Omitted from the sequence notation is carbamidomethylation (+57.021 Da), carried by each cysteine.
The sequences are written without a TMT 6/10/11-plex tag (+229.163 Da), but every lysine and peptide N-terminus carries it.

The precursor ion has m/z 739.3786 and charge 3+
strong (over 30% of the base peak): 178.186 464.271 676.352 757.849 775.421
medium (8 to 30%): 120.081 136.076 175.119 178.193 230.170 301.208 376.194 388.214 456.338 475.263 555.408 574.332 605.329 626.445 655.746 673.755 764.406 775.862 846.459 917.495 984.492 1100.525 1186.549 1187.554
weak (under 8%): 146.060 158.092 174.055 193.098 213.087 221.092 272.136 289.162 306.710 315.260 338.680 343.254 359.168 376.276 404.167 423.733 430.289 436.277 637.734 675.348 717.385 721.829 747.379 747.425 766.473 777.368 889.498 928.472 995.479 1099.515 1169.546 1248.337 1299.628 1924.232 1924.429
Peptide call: AYPDVAALSDGYW(+3.99)VVSNR (high)
Bond coverage: 15 of 17; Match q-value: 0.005
Peak assignments:
* 676.35 = b4
* 464.27 = b2
* 775.42 = b5
* 917.50 = b7
* 846.46 = b6
* 984.49 = y8
* 1187.55 = y10 M+1
* 230.17 = intact tag
* 1186.55 = y10
* 136.08 = immonium Y
* 475.26 = y4
* 175.12 = y1
* 376.19 = y3
* 301.21 = b1
* 764.41 = y6
* 574.33 = y5
* 747.38 = y6-NH3
* 193.10 = GY-CO internal
* 1099.52 = y9
* 272.14 = y2-NH3
* 436.28 = a2
* 1299.63 = y11
* 289.16 = y2
* 221.09 = GY internal
* 747.43 = a5
* 889.50 = a7
* 213.09 = PD internal
* 359.17 = y3-NH3
* 158.09 = y1-NH3

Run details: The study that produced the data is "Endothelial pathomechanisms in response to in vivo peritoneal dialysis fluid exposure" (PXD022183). Material from Homo sapiens was analysed. Micro-dissected arteriolar rings lysed in urea/thiourea/CHAPS buffer, FASP tryptic digestion, TMT 10-plex labelling, pooled, high-pH reverse-phase offline fractionation, low-pH nano-LC-MS/MS with data-dependent top-15 HCD on Orbitrap. Digestion protease: trypsin. Acquisition: HCD on Q Exactive.